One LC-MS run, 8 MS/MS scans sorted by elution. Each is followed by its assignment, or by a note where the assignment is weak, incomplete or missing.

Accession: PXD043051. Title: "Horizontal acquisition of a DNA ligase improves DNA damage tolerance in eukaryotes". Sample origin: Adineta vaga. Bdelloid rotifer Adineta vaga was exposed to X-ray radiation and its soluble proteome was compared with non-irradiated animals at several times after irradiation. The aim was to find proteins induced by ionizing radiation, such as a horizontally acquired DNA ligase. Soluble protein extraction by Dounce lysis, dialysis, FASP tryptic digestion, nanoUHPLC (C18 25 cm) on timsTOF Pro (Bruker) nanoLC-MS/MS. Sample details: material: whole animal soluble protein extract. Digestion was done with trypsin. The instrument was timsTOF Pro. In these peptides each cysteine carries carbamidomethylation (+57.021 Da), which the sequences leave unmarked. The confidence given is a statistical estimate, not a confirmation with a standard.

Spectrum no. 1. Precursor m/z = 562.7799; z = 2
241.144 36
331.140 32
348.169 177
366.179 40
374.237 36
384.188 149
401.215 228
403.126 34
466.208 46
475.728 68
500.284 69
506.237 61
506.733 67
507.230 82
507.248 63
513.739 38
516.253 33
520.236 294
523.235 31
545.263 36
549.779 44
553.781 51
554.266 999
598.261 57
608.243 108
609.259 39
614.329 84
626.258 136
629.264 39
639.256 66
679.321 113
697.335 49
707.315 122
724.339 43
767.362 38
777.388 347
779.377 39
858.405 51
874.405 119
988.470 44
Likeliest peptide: LHD[Dehydrated]YNVPER
ID confidence: very likely, 90%
Calculated monoisotopic mass: 1123.5411 Da
Residues the ladder does not order: P7-E8
Fragment assignments: 348.169 (b3), 384.188 (y3-NH3), 401.215 (y3), 475.728 (b8^2), 500.284 (y4), 506.237 (y8^2), 553.781 (precursor-H2O^2), 554.266 (precursor-NH3^2), 608.243 (b5-NH3), 614.329 (y5), 707.315 (b6-NH3), 724.339 (b6), 777.388 (y6), 874.405 (y7)

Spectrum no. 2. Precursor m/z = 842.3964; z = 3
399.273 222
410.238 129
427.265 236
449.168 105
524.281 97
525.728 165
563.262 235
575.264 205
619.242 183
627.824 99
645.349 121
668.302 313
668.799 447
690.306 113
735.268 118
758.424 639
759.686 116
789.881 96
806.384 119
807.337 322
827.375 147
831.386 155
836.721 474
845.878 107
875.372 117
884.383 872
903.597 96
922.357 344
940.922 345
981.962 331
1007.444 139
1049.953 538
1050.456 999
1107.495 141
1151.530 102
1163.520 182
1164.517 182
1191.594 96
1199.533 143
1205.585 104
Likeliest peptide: KANISMIPGYDGEVKDEDECVR
ID confidence: toss-up, 40%
Other possibilities: something unlisted, toss-up, 60%
Fragment assignments: 399.273 (a4), 410.238 (b4-NH3), 427.265 (b4), 525.728 (y8^2), 563.262 (y4), 575.264 (y9^2), 645.349 (b6), 668.302 (y11^2), 668.799 (y11^2 iso1), 758.424 (b7), 807.337 (y6), 836.721 (precursor-NH3^3), 875.372 (y15-H2O^2), 884.383 (y15^2), 922.357 (y7), 940.922 (y16^2), 981.962 (b18^2), 1049.953 (y18^2), 1050.456 (y8), 1163.520 (y20^2)

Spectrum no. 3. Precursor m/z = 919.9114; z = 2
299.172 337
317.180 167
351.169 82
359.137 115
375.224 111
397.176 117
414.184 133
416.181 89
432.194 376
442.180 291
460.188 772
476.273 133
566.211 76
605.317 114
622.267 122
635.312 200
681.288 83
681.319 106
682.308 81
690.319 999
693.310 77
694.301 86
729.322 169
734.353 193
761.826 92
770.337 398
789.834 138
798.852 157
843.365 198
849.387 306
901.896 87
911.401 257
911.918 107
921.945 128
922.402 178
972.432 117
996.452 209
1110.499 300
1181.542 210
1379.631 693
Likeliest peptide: unassigned

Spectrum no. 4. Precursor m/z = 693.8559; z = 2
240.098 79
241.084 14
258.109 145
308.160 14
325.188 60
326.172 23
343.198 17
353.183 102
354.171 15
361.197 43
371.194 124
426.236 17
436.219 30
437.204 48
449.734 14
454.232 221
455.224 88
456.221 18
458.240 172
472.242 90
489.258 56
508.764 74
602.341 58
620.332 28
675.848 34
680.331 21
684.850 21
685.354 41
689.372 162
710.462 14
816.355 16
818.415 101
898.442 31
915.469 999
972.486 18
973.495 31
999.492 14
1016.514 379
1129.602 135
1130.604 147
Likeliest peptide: EQITTET[Dehydrated]IQWR
ID confidence: toss-up, 40%
Other possibilities: EQITT[Dehydrated]ETIQWR, long shot, 35%; EQITTE[Dehydrated]TIQWR, long shot, 15%
The site of the modification is ambiguous.
Fragment assignments under the best match: 240.098 (b2-H2O), 241.084 (b2-NH3), 258.109 (b2), 308.160 (internal ET[Dehydrated]I-H2O), 325.188 (internal T[Dehydrated]IQ), 326.172 (internal ET[Dehydrated]I), 343.198 (y5^2), 353.183 (b3-H2O), 354.171 (b3-NH3), 361.197 (y2), 371.194 (b3), 454.232 (b4-H2O), 458.240 (y7^2), 472.242 (b4), 489.258 (y3), 508.764 (y8^2), 602.341 (y4), 620.332 (y10-H2O^2), 684.850 (precursor-H2O^2), 915.469 (y7), 999.492 (y8-NH3), 1016.514 (y8), 1129.602 (y9), 1130.604 (y9 iso1)

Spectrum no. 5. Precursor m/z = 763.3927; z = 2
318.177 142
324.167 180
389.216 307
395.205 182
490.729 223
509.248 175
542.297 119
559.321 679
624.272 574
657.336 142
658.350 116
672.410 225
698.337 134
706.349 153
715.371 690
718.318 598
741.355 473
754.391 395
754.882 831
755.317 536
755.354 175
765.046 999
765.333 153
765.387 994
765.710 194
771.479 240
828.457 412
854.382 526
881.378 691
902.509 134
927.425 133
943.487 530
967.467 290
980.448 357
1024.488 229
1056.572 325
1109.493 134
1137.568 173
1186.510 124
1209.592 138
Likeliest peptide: QVNAND[Dehydrated]MVIGLAGNK
ID confidence: very likely, 85%
Other possibilities: something unlisted, long shot, 15%
Calculated monoisotopic mass: 1524.7719 Da
Residues the ladder does not order: Q1-D6, G13-K15
Fragment assignments: 318.177 (y3), 324.167 (b3-H2O), 389.216 (y4), 395.205 (b4-H2O), 509.248 (b5-H2O), 542.297 (y6-NH3), 559.321 (y6), 624.272 (b6), 672.410 (y7), 754.391 (precursor-H2O^2), 754.882 (precursor-NH3^2), 755.317 (b7), 771.479 (y8), 854.382 (b8), 902.509 (y9), 967.467 (b9), 1024.488 (b10), 1137.568 (b11)

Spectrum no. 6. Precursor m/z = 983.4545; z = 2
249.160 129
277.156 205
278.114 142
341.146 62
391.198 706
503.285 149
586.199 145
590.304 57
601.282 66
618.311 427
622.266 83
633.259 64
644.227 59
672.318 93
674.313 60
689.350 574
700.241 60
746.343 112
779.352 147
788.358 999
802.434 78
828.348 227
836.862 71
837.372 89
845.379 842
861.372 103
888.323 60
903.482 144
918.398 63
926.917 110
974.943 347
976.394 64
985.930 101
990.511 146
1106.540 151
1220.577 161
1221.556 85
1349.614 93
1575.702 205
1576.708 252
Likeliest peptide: IYNPEEDDSTLADNLEK
ID confidence: near certain, 99%
Calculated monoisotopic mass: 1964.8851 Da
Peptide ends: one end was not made by the enzyme
Residues the ladder does not order: P4-E5, N14-K17
Fragment assignments: 249.160 (a2), 277.156 (b2), 278.114 (internal YN), 341.146 (internal NPE), 391.198 (b3), 503.285 (y4), 586.199 (internal PEEDD), 601.282 (y5-NH3), 618.311 (y5), 672.318 (y6-NH3), 689.350 (y6), 746.343 (b6), 779.352 (y14-H2O^2), 788.358 (y14^2), 802.434 (y7), 836.862 (y15-NH3^2), 845.379 (y15^2), 861.372 (b7), 903.482 (y8), 918.398 (y16-NH3^2), 926.917 (y16^2), 974.943 (precursor-NH3^2), 976.394 (b8), 990.511 (y9), 1220.577 (y11), 1349.614 (y12), 1575.702 (y14), 1576.708 (y14 iso1)

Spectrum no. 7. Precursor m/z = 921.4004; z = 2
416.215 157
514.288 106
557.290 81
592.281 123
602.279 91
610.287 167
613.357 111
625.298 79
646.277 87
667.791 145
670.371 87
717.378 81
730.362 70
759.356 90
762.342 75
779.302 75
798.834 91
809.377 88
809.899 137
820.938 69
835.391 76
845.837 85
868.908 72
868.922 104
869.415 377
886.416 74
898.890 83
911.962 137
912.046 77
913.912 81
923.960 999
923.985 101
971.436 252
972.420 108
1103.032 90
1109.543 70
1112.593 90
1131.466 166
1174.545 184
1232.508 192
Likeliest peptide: TFFDVTCPS[Formyl]GHDFQR
ID confidence: toss-up, 40%
Other possibilities: something unlisted, toss-up, 60%
Fragment assignments: 592.281 (b5-H2O), 610.287 (b5), 759.356 (y6), 971.436 (y8), 1131.466 (y9), 1232.508 (y10)

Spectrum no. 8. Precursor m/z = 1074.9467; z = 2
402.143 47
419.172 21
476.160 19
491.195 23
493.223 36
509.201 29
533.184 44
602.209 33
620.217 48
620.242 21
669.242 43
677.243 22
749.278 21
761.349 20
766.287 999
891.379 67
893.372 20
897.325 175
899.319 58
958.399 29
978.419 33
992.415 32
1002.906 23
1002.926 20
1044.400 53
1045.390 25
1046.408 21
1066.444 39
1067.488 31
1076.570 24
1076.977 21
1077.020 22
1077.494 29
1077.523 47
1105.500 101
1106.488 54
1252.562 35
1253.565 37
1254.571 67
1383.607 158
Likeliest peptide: CGFKPGEDTIFMPCSGMSGA
ID confidence: very likely, 90%
Calculated monoisotopic mass: 2147.8785 Da
Peptide ends: one end was not made by the enzyme
Residues the ladder does not order: C1-K4, P5-D8, S15-M17, S18-A20
Fragment assignments: 402.143 (internal PCSG), 476.160 (internal MPCS), 491.195 (y6-H2O), 493.223 (b4), 509.201 (y6), 533.184 (internal PCSGM), 620.217 (internal PCSGMS), 669.242 (y7), 766.287 (y8), 891.379 (b8), 897.325 (y9), 958.399 (b17^2), 992.415 (b9), 1044.400 (y10), 1066.444 (precursor-NH3^2), 1105.500 (b10), 1252.562 (b11), 1253.565 (b11 iso1), 1383.607 (b12)